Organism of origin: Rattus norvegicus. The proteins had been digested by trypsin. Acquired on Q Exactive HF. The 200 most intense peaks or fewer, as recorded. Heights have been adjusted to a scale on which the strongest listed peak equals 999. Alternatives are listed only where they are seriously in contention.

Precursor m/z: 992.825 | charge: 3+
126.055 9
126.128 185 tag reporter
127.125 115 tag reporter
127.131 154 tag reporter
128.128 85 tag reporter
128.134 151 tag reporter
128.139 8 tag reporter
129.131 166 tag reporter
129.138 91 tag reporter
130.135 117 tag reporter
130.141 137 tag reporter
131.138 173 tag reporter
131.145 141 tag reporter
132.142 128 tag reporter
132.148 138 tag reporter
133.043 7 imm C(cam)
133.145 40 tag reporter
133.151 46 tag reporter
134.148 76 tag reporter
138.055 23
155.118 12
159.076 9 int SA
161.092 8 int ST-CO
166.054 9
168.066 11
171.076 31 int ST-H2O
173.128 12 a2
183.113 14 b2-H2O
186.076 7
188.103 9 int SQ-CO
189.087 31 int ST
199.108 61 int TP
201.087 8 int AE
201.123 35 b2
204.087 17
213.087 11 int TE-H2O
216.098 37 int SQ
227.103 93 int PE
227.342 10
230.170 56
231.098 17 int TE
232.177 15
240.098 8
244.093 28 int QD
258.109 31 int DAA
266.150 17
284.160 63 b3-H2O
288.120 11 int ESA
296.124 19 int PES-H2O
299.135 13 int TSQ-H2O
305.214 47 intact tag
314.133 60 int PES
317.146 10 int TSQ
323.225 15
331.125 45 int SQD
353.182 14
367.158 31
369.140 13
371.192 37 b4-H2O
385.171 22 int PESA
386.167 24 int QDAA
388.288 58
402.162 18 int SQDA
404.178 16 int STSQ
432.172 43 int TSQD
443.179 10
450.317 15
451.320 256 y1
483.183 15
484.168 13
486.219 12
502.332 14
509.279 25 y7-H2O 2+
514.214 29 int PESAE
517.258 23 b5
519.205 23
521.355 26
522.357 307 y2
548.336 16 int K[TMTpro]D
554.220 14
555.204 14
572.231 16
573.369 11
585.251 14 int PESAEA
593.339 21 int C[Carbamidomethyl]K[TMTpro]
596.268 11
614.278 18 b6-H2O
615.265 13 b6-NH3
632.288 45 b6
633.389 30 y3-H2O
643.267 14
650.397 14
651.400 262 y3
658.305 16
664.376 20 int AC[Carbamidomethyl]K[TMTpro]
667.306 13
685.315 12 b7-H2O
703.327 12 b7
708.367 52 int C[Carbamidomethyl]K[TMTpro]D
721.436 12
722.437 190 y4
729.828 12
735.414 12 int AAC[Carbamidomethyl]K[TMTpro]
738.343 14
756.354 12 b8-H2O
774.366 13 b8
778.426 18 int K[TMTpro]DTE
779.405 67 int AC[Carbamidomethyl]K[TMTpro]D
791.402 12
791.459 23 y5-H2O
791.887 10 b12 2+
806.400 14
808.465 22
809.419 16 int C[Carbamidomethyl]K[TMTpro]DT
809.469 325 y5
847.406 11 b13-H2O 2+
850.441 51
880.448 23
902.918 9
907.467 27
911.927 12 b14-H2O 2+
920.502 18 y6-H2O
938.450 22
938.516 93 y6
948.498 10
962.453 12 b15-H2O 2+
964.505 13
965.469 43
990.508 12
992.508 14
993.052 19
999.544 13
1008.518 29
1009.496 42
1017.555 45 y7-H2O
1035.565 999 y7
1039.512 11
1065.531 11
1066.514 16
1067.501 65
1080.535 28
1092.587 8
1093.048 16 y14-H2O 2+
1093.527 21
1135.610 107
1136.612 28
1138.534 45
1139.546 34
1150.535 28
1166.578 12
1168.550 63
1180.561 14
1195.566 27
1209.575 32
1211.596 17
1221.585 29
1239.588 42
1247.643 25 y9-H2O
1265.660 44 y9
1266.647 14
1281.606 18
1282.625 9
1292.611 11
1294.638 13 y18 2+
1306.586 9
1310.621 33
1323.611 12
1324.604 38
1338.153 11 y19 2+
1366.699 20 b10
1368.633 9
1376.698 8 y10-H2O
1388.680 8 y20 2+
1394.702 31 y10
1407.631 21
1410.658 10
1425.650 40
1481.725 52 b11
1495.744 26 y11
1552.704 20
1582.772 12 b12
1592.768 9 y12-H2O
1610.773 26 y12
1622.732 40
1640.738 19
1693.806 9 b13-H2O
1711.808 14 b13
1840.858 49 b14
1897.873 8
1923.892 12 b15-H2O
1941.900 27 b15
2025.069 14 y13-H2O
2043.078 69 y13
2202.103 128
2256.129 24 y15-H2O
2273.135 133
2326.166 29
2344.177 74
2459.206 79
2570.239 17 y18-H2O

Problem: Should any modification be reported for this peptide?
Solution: Yes, list carbamidomethylation on C9, a TMTpro tag on K10 and a TMTpro tag on K22.

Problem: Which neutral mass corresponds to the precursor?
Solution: The m/z less the proton mass (1.00728), all multiplied by 3, is 2975.453 Da.

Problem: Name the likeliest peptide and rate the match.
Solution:
1. LSTSQDAAC[Carbamidomethyl]K[TMTpro]DTEETPESAEAK[TMTpro]	0.99

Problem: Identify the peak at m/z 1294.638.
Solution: Ion y18 2+ is the peak at m/z 1294.638: the last 18 residues (QDAACKDTEETPESAEAK), charge 2+.